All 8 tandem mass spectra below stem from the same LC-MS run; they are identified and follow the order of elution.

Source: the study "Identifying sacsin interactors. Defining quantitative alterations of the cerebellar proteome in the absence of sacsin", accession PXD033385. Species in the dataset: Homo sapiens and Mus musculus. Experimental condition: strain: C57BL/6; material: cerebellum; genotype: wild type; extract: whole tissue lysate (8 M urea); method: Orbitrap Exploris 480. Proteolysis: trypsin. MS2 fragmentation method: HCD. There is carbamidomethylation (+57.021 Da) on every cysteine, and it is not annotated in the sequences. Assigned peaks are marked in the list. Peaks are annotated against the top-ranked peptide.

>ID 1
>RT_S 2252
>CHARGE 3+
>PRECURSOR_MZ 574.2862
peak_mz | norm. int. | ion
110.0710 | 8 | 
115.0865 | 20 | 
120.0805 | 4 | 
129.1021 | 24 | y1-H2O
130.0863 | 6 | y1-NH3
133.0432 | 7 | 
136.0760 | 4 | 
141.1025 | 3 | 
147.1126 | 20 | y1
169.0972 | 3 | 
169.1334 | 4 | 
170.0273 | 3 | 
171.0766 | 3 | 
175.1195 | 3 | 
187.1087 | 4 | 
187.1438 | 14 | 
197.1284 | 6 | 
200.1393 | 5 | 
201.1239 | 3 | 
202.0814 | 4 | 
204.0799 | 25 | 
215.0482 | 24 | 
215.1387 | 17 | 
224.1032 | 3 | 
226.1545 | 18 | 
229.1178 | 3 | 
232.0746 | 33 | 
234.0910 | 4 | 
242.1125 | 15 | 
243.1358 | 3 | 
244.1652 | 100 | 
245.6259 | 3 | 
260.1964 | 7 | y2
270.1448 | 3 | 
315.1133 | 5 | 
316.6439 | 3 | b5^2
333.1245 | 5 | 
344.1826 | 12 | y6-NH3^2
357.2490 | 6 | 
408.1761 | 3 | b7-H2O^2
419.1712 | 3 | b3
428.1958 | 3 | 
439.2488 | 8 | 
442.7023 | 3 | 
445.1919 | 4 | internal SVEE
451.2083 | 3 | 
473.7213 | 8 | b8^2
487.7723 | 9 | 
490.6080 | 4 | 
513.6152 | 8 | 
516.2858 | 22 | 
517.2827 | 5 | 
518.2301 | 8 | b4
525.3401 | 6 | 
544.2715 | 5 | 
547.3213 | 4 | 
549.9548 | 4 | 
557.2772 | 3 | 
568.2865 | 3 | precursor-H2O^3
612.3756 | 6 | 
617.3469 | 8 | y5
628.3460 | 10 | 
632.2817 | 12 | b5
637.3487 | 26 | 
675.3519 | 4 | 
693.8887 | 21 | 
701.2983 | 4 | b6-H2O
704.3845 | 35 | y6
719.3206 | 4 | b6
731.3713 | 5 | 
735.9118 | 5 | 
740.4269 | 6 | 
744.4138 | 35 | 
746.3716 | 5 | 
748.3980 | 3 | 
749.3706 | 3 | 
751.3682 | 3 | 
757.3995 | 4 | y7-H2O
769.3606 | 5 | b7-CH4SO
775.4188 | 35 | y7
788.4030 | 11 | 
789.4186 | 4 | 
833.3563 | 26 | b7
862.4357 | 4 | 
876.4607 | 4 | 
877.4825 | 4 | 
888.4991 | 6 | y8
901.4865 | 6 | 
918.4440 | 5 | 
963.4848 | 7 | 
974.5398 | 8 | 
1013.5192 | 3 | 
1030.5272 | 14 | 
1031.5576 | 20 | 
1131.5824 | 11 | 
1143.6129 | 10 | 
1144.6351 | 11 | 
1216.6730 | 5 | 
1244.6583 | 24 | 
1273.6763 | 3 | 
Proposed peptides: {"DRM[Oxidation]VNSNLASVEELK": "confident"}
PTMs: oxidation on M3 | Monoisotopic mass: 1719.8461 Da | Precursor error: -5.4 ppm | Residues whose order the peaks leave open: D1-M3, V11-E13
Probably mixed in: ACTLELGPHQSPALPK, charge 3, m/z 573.63; its peaks: b2 232.0746, y2 244.1652, b3 333.1245, y3 357.2490, y5 525.3401, y7 740.4269, y8 877.4825, y9 974.5398, y10 1031.5576

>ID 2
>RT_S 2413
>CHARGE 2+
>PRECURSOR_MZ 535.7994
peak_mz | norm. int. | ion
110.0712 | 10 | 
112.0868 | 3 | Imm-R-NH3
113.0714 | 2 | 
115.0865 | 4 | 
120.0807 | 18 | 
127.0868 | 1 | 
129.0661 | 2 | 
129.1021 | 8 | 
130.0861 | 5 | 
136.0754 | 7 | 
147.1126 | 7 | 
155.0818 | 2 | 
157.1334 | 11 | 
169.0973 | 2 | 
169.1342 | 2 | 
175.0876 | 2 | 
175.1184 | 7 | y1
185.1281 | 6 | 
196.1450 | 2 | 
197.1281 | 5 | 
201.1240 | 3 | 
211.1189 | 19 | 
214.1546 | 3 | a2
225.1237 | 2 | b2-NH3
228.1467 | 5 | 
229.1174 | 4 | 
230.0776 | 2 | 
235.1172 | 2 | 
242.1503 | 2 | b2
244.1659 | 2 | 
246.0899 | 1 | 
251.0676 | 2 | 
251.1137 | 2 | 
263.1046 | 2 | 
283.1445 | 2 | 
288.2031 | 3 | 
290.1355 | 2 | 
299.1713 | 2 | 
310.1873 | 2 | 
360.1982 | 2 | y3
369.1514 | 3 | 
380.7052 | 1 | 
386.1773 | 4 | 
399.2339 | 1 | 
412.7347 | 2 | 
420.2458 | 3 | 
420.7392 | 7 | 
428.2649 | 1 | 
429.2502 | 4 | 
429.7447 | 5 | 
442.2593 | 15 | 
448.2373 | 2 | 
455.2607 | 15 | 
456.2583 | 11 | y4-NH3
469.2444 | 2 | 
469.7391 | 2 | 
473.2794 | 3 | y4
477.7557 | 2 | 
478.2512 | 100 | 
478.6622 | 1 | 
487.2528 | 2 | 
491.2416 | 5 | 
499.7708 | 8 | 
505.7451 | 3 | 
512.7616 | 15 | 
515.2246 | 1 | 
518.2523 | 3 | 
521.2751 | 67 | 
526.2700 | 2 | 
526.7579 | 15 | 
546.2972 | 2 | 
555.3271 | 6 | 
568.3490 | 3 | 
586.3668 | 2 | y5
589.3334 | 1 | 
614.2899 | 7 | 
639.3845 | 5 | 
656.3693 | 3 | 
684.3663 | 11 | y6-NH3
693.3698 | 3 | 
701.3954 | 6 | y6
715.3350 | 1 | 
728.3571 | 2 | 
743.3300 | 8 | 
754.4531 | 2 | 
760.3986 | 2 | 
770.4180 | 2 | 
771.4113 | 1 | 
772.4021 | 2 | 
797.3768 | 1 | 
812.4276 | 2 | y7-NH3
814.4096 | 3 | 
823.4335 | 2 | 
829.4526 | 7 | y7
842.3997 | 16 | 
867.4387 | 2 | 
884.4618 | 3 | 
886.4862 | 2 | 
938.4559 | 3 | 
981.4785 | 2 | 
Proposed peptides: {"QIQDLLANR": "probable"}
PTMs: none | Monoisotopic mass: 1069.5880 Da | Precursor error: -3.5 ppm | Residues whose order the peaks leave open: Q1-I2, A7-N8

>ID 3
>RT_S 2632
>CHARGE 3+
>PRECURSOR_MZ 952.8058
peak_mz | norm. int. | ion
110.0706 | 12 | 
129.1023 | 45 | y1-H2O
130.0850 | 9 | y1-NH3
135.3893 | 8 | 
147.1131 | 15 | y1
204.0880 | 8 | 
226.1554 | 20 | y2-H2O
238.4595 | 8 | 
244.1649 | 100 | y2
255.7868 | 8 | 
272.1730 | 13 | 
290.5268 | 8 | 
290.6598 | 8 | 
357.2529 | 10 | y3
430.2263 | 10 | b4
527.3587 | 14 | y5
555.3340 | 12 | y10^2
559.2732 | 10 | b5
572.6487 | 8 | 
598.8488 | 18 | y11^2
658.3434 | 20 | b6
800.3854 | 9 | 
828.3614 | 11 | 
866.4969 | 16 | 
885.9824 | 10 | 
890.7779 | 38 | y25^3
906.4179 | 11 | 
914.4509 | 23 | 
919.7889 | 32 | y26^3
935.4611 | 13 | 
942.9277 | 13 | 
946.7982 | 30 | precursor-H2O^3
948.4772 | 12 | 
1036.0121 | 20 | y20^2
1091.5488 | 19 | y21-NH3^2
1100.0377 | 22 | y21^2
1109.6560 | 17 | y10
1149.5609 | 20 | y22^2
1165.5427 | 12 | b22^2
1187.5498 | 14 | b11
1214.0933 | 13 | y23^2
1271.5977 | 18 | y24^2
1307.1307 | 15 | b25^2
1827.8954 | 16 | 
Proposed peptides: {"VSKDEVQNEGTAAESDSPLKEDGLLPK": "probable"}
PTMs: none | Monoisotopic mass: 2855.4036 Da | Precursor error: -2.8 ppm | Residues whose order the peaks leave open: N8-T11, A12-D16, P18-D22, G23-L24

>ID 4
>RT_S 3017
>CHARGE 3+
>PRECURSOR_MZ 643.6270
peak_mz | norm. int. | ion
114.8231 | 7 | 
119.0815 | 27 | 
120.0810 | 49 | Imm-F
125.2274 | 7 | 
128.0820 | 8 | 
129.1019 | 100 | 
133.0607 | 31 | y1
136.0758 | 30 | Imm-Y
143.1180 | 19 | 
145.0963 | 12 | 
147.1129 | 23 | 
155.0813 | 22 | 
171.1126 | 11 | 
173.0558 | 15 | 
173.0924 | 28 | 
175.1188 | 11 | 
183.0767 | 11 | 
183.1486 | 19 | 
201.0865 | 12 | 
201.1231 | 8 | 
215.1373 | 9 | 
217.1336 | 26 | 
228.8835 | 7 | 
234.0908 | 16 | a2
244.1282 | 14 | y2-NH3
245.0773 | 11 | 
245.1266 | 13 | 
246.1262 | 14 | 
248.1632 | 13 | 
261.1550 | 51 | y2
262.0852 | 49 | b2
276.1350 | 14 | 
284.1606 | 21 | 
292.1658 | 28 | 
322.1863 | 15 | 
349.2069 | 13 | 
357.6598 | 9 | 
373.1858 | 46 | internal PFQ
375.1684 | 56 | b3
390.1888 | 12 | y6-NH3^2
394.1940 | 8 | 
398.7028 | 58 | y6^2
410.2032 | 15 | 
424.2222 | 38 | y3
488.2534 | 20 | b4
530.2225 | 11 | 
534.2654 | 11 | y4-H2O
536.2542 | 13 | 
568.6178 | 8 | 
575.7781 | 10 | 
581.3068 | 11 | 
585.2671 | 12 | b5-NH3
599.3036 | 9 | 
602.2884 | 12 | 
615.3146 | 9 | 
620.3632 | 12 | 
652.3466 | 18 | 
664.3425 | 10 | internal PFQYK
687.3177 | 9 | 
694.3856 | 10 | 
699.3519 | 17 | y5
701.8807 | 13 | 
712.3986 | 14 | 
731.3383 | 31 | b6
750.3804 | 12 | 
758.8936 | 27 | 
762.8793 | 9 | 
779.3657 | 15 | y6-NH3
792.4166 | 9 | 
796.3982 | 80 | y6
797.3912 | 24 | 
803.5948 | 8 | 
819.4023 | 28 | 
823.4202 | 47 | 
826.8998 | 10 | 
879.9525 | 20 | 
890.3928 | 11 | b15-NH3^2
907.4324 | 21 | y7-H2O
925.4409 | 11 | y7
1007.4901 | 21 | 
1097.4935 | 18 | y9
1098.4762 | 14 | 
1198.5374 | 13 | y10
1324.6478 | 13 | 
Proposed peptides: {"TCLLNETGDEPFQYKN": "confident"}
PTMs: only the fixed ones | Monoisotopic mass: 1927.8622 Da | Precursor error: -1.6 ppm | Residues whose order the peaks leave open: T1-C2, N5-E6, G8-D9, F12-Q13

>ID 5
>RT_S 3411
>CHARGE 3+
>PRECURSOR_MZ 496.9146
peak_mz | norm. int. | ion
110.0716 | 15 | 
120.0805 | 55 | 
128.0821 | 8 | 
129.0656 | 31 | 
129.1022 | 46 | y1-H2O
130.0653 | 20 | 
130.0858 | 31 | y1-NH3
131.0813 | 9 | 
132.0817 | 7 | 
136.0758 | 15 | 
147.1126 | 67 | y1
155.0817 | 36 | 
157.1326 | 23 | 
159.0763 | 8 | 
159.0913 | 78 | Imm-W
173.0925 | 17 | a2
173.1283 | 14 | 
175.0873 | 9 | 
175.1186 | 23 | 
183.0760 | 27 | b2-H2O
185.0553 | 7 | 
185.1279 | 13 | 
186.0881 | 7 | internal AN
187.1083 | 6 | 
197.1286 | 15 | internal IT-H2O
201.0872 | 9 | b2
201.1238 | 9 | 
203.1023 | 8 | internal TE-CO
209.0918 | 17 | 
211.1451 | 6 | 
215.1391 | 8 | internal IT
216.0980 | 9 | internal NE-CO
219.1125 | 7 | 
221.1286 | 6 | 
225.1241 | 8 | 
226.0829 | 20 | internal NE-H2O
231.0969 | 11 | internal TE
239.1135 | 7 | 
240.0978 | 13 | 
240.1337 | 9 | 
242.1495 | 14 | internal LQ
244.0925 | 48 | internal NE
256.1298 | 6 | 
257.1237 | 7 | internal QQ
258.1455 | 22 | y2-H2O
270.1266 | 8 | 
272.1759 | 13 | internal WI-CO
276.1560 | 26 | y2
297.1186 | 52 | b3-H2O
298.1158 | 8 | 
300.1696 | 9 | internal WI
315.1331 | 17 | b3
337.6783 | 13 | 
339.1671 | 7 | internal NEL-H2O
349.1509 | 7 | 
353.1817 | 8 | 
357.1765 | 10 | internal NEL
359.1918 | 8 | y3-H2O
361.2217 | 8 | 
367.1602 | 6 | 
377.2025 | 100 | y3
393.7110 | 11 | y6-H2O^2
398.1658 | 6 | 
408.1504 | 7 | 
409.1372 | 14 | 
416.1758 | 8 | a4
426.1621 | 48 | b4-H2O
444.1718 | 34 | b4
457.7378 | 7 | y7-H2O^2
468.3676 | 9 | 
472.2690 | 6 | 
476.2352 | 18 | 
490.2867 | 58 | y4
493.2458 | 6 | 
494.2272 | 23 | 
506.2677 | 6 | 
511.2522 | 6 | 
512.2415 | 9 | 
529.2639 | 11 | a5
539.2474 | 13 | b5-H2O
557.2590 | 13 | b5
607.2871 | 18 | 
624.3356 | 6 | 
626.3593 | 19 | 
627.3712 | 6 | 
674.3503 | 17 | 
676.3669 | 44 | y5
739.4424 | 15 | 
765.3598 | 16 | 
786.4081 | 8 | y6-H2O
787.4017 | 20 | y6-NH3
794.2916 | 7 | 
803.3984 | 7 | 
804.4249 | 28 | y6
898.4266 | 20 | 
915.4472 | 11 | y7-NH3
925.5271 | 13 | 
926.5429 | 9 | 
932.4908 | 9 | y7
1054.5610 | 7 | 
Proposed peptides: {"EANELQQWITEK": "confident"}
PTMs: none | Monoisotopic mass: 1487.7256 Da | Precursor error: -2.4 ppm | Residues whose order the peaks leave open: E1-A2

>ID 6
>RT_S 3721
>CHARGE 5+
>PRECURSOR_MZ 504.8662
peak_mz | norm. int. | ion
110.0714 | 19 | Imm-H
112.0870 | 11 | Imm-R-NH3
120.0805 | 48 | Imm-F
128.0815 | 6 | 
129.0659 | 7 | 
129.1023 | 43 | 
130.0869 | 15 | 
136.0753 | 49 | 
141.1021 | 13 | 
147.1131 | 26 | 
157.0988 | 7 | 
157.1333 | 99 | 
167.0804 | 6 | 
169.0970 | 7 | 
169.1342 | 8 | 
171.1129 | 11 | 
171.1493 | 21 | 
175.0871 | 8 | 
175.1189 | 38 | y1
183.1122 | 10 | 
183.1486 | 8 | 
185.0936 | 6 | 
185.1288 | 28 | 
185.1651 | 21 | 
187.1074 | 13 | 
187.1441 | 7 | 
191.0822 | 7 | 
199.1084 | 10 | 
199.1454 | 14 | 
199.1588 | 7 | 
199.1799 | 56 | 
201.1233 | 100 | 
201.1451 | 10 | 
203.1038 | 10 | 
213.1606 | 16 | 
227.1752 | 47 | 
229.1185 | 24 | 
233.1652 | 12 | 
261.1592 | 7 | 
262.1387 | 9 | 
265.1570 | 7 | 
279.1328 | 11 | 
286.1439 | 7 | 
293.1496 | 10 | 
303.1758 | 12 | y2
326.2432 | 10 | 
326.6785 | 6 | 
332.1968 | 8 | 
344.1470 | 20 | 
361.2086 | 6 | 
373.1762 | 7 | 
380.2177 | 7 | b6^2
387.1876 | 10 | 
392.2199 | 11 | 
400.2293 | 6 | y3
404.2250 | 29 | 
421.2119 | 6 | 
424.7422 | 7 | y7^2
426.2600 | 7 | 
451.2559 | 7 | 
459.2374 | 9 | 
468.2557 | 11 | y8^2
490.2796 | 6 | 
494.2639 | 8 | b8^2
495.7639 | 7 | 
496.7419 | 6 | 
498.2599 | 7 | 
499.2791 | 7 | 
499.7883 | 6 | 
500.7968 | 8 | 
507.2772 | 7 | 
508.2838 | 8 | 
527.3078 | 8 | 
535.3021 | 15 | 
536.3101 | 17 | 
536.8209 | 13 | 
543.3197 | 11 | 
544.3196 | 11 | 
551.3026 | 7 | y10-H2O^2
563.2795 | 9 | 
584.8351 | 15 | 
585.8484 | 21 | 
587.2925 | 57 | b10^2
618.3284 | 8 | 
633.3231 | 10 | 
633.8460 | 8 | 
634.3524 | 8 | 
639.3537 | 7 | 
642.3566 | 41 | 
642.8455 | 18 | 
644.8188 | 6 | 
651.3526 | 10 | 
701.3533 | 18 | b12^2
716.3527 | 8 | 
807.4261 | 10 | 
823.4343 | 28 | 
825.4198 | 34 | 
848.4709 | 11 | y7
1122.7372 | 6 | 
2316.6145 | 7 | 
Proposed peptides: {"RRGIEFPMADLDALSPIHTPQR": "probable"}
PTMs: none | Monoisotopic mass: 2519.3067 Da | Precursor error: -4.8 ppm | Residues whose order the peaks leave open: R1-F6, P7-M8, A9-D10, L11-D12, A13-L14, P16-T19

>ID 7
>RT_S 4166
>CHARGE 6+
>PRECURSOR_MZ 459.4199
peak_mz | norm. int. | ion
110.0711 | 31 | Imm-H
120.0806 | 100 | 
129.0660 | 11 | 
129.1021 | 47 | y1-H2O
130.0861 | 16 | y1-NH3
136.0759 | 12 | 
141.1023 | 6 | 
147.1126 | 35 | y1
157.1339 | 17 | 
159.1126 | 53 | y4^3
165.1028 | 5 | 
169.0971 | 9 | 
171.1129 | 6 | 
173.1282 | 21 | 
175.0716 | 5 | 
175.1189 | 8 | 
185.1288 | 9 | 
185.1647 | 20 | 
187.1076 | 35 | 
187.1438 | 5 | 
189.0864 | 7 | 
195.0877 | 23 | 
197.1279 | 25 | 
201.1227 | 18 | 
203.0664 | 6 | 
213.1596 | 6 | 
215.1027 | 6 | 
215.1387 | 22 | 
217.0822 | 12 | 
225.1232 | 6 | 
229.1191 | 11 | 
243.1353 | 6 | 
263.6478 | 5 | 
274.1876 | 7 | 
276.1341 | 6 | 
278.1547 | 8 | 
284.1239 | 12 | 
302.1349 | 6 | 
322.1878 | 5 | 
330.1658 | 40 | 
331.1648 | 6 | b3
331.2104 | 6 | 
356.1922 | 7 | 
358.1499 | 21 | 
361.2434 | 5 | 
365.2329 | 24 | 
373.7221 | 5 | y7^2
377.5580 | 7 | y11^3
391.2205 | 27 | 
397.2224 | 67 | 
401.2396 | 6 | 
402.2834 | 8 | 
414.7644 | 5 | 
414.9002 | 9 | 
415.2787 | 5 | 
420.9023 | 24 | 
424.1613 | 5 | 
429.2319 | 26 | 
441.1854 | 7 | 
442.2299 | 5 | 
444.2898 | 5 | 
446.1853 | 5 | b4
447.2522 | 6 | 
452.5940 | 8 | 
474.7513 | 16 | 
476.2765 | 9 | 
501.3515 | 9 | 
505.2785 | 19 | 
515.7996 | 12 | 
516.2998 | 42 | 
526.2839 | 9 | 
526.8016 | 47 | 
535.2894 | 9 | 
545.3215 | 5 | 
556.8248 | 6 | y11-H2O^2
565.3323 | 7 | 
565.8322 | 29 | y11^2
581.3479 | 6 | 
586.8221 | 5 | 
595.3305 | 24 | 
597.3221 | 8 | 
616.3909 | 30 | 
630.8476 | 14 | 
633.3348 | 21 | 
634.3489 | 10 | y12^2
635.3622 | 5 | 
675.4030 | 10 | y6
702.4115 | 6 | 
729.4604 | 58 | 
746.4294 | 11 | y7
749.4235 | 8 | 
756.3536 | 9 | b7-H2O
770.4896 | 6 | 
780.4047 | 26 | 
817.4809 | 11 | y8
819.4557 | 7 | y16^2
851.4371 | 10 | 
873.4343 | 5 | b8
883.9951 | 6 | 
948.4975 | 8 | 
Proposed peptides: {"SKDDQVTVIGAGVTLHEALAAAESLKK": "probable"}
PTMs: none | Monoisotopic mass: 2750.4814 Da | Precursor error: -2.1 ppm | Residues whose order the peaks leave open: S1-D3, Q5-V8, I9-A11, G12-L15, E17-L19, A22-E23, S24-K26

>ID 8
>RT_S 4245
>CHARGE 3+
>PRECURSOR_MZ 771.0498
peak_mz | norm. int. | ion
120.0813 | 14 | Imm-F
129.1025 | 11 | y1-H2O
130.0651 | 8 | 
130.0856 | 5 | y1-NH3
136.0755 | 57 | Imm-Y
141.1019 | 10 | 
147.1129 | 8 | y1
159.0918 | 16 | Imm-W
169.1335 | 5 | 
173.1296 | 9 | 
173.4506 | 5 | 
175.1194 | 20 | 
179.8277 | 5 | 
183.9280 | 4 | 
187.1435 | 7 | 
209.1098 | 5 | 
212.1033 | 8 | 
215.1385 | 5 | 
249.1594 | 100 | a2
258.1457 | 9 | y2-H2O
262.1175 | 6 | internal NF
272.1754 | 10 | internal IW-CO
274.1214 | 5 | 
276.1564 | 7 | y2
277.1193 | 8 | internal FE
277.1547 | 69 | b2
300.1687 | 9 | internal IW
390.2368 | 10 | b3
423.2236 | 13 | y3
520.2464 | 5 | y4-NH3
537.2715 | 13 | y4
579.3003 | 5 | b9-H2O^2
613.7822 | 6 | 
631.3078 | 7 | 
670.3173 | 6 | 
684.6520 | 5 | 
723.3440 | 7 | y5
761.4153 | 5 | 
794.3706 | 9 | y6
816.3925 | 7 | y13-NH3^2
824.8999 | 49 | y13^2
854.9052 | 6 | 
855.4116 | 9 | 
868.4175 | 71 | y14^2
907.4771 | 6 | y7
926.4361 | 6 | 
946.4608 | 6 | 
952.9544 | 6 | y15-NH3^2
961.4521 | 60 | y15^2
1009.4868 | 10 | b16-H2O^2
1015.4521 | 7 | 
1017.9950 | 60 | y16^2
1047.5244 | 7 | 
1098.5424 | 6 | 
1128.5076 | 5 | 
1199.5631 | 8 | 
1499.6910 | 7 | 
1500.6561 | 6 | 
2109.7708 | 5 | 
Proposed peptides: {"YIIWSPVCRNDIAWNFEK": "confident"}
PTMs: only the fixed ones | Monoisotopic mass: 2310.1256 Da | Precursor error: +0.9 ppm | Residues whose order the peaks leave open: Y1-I2, P6-D11